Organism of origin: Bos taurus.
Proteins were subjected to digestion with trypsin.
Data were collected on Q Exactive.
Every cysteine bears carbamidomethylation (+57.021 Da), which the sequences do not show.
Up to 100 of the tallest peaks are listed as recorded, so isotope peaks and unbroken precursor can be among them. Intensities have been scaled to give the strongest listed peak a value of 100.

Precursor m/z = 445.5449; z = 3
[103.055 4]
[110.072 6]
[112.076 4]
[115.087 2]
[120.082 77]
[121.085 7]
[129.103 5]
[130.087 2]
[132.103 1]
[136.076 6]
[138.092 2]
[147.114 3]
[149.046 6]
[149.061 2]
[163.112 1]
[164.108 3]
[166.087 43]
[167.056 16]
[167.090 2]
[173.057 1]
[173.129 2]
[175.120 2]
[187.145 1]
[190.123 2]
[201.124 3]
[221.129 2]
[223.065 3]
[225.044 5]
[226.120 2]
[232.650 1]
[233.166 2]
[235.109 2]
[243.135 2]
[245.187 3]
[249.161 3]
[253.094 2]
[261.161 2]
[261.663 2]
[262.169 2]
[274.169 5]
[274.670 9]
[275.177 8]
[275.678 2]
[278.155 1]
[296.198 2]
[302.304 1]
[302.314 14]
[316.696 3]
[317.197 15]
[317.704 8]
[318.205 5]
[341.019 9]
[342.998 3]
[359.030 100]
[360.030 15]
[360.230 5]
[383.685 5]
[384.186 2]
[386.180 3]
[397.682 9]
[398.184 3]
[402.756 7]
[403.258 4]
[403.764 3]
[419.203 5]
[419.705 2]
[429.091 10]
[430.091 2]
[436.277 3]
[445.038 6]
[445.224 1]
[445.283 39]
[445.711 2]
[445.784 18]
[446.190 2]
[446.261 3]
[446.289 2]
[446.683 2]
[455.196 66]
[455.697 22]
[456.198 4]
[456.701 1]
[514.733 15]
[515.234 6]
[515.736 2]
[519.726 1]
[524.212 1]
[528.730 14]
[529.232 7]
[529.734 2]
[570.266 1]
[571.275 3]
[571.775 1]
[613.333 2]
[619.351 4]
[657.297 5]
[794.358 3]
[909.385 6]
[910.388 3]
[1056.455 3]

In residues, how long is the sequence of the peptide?
11 amino acid residues.

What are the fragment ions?
110.072 (imm. H), 120.082 (imm. F), 121.085 (imm. F isotope), 166.087 (y1), 167.090 (y1 isotope), 253.094 (int HD), 261.161 (y2-H2O), 386.180 (b3), 397.682 (b7++), 398.184 (b7++ isotope), 455.196 (b8++), 455.697 (b8++ isotope), 456.198 (b8++ 2nd isotope), 456.701 (b8++ 3rd isotope), 519.726 (b9-H2O++), 524.212 (int PSSHD), 528.730 (b9++), 529.232 (b9++ isotope), 529.734 (b9++ 2nd isotope), 570.266 (b5), 657.297 (b6), 794.358 (b7), 909.385 (b8), 910.388 (b8 isotope), 1056.455 (b9)

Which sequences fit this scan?
DNRPSSHDFIF
Match confidence: confident
Next best: nothing close

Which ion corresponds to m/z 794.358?
The peak at m/z 794.358 is the ion b7, which here means the first 7 residues (DNRPSSH), charge 1+.